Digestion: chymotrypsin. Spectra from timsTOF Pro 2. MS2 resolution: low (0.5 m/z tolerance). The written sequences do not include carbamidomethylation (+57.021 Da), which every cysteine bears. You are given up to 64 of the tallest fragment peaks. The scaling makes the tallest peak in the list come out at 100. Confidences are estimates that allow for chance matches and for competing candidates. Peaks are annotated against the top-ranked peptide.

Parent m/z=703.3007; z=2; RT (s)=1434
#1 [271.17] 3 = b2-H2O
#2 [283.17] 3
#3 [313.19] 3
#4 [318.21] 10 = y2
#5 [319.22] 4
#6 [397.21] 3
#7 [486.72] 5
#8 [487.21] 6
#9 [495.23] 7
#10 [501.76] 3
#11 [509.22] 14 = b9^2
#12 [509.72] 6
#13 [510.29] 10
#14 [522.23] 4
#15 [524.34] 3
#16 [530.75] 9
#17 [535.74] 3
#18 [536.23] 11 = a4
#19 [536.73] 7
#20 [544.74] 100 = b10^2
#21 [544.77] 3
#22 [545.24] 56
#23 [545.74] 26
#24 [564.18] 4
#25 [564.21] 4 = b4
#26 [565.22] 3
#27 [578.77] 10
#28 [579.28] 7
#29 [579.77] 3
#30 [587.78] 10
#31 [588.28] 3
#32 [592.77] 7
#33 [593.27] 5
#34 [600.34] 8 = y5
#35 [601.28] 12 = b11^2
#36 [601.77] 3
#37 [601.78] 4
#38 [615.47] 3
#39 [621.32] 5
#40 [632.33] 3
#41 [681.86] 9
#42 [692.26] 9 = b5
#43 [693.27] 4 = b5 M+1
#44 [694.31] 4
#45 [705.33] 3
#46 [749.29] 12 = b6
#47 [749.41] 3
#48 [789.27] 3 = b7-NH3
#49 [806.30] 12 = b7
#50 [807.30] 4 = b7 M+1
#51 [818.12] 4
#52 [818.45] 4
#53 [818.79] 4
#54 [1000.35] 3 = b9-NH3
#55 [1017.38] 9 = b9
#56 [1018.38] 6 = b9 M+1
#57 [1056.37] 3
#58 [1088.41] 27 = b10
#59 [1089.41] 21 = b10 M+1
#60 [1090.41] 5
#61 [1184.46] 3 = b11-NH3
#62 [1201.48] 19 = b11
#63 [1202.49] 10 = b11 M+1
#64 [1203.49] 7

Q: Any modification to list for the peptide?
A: No, there is none to report.

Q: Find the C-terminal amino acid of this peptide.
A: Tryptophan, written W.

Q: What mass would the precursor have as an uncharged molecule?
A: 1404.587 Da, where the mass equals 2 times (m/z − 1.00728).

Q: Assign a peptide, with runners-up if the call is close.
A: KCDCQGGPNALW
Conf.: firm